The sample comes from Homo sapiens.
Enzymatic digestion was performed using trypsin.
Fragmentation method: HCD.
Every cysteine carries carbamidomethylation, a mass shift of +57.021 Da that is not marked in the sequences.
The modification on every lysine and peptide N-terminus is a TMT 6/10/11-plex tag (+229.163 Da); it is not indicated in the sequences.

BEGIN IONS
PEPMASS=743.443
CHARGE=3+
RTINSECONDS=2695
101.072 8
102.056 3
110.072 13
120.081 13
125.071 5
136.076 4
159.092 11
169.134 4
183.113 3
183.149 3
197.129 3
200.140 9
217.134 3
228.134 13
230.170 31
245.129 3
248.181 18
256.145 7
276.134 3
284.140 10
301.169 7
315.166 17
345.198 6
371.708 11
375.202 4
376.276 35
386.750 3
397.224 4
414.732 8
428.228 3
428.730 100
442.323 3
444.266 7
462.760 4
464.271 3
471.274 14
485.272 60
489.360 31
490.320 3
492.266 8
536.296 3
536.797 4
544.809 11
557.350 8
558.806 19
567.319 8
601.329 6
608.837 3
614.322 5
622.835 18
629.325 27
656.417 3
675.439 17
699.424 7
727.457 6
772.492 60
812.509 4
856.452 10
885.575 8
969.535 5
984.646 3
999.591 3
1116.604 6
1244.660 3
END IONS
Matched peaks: 101.07 (immonium Q), 110.07 (immonium H), 120.08 (immonium F), 159.09 (immonium W), 200.14 (int. IN-CO), 228.13 (int. IN), 230.17 (cleaved tag), 256.15 (int. PW-CO), 276.13 (int. FQ), 284.14 (int. PW), 315.17 (b3^2+), 345.20 (b1), 371.71 (b4^2+), 375.20 (int. NLF), 376.28 (y1), 386.75 (y4^2+), 397.22 (int. LPW), 428.73 (b5^2+), 464.27 (a2), 485.27 (b6^2+), 489.36 (y2), 492.27 (b2), 558.81 (b7^2+), 601.33 (a3), 614.32 (b8-NH3^2+), 622.84 (b8^2+), 629.33 (b3), 675.44 (y3), 772.49 (y4), 856.45 (b5), 885.58 (y5), 969.54 (b6), 984.65 (y6), 1116.60 (b7), 1244.66 (b8)
Rank 1: DFHINLFQVLPWLK - firm, 99%
Molecular formula: C104[13C]8H168N22[15N]2O23
Share of listed intensity explained: 79%
Bonds covered: 13 of 13
Protein's organism: Homo sapiens
Residues whose order the peaks leave open: none